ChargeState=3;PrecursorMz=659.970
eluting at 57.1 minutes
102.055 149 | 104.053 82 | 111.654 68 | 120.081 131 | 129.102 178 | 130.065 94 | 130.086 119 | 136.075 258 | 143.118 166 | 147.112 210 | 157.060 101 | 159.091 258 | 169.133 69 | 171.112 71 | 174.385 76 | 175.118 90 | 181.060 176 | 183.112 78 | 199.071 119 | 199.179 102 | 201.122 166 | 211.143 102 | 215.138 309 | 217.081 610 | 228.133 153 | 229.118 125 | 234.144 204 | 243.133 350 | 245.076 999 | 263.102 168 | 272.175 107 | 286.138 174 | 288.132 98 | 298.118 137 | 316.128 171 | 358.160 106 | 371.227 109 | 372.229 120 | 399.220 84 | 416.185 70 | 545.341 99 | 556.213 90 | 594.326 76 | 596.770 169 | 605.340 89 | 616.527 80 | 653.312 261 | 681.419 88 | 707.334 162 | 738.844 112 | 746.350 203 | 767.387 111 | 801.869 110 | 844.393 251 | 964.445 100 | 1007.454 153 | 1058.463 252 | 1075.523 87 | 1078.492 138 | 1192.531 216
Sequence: DEIEWLNAYHAEC[+57.0215]LSK
Certainty: almost certain
Not ruled out: -
Mods: carbamidomethylation on C13 | Molecular formula: C87H128N22O29S | Monoisotopic mass: 1976.8938 Da | Observed mass: 1976.888 Da | Order not shown by the fragments: D1-E2, A11-L14
Assigned peaks:
147.112: y1
234.144: y2
707.334: y6
844.393: y7
1007.454: y8
1078.492: y9
1192.531: y10
596.770: y10++
653.312: y11++
746.350: y12++
245.076: b2
358.160: b3
129.102: y1-H2O
130.086: y1-NH3
801.869: y13-H2O++
217.081: a2
183.112: LS-H2O internal
201.122: LS internal
215.138: EI-CO internal
228.133: LN internal
243.133: EI internal
288.132: EW-CO internal
298.118: EW-H2O internal
316.128: EW internal
102.055: immonium E
136.075: immonium Y
159.091: immonium W

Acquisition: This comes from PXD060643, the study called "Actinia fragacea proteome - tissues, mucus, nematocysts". Sample: Actinia fragacea. The sample: extract: SDT buffer protein extract, trypsin digest. Digestion: trypsin. Instrument of acquisition: Q Exactive HF.